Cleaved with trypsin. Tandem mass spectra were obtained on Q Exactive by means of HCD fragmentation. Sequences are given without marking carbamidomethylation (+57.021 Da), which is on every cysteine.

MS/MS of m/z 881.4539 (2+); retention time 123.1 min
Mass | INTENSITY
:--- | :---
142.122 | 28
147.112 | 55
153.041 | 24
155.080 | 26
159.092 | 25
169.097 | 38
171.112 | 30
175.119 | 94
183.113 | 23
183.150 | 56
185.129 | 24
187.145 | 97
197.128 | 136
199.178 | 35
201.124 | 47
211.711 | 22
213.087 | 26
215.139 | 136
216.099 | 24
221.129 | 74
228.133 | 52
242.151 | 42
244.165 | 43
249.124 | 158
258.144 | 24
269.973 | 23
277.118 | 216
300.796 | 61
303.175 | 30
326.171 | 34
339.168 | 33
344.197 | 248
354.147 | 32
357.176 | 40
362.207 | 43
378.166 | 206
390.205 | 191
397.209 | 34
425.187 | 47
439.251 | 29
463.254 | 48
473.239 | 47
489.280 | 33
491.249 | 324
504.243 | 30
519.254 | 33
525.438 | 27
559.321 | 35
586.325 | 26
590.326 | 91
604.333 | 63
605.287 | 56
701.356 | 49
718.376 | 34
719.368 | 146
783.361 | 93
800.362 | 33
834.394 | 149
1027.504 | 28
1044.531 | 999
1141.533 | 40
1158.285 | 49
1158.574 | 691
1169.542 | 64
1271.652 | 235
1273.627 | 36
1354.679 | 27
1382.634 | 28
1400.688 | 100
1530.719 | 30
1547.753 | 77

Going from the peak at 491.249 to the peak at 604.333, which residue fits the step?
The step is 113.084; leucine or isoleucine (L/I) has residue mass 113.084 and matches it.

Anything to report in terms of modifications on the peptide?
None.

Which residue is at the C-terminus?
R, that is, arginine.

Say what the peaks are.
y1 +R (175.119) | y2 +Q (303.175) | y3 +S (390.205) | y4 +V (489.280) | y5 +T (590.326) | y6 +E (719.368) | y7 +D (834.394) | y9 +PL (1044.531) | y10 +N (1158.574) | y11 +I (1271.652) | y12 +E (1400.688) | b2 +IT (215.139) | b3 +F (362.207) | b4 +E (491.249) | b5 +I (604.333) | b6 +N (718.376) | b11 (1273.627) | y9-NH3 (1027.504) | b2-H2O (197.128) | b3-H2O (344.197) | b4-H2O (473.239) | b5-H2O (586.325) | b6-NH3 (701.356) | b12-H2O (1354.679) | a2 (187.145) | a4 (463.254) | TV-H2O internal (183.113) | TV internal (201.124) | SQ internal (216.099) | TF-CO internal (221.129) | IN internal (228.133) | TF internal (249.124) | FE internal (277.118) | PLD internal (326.171) | EIN-H2O internal (339.168) | EIN internal (357.176) | TFE internal (378.166) | FEIN internal (504.243)

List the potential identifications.
ITFEINPLDETVSQR
Confidence: confident, 99%
Not ruled out: none found

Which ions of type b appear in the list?
b2, b3, b4, b5, b6 and b11.

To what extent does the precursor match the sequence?
The computed m/z is 881.4545; the error is therefore -0.7 ppm.

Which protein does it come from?
Vacuolar protein sorting 13 homolog A (Vps13a, A0A8I5ZVN0), residues 565 to 579; the same sequence is also encoded elsewhere (other genes: 1).

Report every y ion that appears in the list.
y1, y2, y3, y4, y5, y6, y7, y9, y10, y11 and y12.